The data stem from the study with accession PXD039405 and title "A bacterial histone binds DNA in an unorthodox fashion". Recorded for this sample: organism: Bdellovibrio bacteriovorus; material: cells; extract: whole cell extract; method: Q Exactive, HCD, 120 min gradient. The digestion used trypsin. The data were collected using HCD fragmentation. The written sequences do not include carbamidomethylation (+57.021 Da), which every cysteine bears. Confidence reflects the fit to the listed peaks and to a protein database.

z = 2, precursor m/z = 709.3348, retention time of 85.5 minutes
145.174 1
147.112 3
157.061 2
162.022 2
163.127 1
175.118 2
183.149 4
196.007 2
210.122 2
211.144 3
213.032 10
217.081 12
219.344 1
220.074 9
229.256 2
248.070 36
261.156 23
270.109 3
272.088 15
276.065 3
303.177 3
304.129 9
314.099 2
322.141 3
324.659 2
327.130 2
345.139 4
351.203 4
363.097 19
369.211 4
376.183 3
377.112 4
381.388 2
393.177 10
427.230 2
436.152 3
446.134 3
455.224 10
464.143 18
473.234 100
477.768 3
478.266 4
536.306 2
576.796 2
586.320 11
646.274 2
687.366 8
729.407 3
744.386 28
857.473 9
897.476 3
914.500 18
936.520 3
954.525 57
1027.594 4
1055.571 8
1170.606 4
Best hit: SCDTPLGTIPDGGK
Confidence: 0.99
Other contenders: -
PTMs: only the fixed ones
Formula: C58H96N16O23S
Precursor mass error: -0.3 ppm
Intensity explained: 77%
Bonds covered: 11 of 13
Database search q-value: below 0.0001
Protein: Lipoprotein (B9G79_09530, A0A1Z3N8L0)
Neutral mass: 1416.655 Da
Marked peaks: 147.112 is y(1), 183.149 is internal PL-28, 211.144 is internal PL, 217.081 is internal DT, 220.074 is a(2), 248.070 is b(2), 261.156 is y(3), 270.109 is internal PDG, 276.065 is internal CD, 327.130 is internal PDGG, 363.097 is b(3), 369.211 is internal TPLG, 376.183 is y(4), 377.112 is internal CDT, 436.152 is a(4), 446.134 is b(4)-18, 455.224 is y(5)-18, 464.143 is b(4), 473.234 is y(5), 477.768 is y(10)^2, 576.796 is y(12)-18^2, 586.320 is y(6), 687.366 is y(7), 744.386 is y(8), 857.473 is y(9), 936.520 is y(10)-18, 954.525 is y(10), 1055.571 is y(11), 1170.606 is y(12)